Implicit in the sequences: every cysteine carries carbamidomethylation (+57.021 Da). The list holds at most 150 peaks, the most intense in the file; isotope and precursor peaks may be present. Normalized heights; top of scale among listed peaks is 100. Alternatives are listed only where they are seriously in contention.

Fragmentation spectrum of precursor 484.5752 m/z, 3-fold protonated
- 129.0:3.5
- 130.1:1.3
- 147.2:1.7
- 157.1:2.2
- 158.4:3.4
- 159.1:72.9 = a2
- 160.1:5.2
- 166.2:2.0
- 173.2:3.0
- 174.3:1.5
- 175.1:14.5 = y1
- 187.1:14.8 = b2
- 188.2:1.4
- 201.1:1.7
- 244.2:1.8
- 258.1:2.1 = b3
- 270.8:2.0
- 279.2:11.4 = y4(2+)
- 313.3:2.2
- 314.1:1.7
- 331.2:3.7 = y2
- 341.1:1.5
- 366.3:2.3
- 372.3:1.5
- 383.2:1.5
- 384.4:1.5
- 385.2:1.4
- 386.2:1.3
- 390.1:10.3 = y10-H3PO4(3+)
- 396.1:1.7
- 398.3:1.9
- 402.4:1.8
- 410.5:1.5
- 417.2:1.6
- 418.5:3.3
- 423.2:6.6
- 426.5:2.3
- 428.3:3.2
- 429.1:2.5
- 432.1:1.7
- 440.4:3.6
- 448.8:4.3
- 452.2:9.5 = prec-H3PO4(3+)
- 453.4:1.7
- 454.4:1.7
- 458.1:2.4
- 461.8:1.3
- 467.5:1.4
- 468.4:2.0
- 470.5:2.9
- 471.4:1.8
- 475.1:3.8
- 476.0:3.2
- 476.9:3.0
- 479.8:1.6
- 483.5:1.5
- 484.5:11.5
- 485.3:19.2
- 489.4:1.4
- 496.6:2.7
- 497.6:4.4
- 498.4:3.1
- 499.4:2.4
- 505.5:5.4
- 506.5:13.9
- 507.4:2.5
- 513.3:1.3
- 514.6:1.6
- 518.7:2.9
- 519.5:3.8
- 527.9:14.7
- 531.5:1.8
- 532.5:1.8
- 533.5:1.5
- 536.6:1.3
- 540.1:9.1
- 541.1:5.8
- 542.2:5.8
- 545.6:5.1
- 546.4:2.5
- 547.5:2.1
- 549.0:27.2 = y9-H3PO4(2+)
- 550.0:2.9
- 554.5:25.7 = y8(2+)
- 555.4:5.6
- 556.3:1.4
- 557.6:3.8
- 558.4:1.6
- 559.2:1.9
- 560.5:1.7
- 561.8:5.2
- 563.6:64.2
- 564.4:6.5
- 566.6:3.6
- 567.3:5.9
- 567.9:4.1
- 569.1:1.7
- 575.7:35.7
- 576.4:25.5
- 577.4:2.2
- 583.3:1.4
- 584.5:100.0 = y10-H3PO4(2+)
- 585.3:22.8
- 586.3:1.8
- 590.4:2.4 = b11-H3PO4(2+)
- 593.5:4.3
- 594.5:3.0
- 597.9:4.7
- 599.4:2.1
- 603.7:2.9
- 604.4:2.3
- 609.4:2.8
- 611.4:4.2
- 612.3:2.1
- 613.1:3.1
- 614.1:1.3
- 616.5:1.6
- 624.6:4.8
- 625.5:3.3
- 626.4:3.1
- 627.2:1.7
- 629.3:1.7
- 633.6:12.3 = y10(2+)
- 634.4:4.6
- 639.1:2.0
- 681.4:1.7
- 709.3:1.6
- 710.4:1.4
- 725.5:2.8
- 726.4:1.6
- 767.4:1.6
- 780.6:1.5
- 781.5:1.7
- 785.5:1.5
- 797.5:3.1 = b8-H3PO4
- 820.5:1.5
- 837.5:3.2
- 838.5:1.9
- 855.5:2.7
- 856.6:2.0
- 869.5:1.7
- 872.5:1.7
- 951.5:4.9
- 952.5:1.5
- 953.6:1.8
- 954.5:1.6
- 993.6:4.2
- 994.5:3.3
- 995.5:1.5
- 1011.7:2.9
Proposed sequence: SVASLNRS[+79.9663]PERR [99%]
Chemical formula: C55H99N22O22P | Monoisotopic mass: 1450.7042 Da | Bonds covered: 6 of 11 | Stretches of unproven order: S1-V2, L5-S8, P9-E10

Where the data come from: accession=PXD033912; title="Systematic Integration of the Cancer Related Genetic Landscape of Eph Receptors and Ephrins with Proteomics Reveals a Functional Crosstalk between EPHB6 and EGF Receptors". Taxon: Homo sapiens. Sample details: strain: HEK293 Flp-In T-REx; material: cells; extract: streptavidin pulldown (BioID). Recorded on Orbitrap Fusion. The fragment scans are low resolution (about ±0.5 m/z).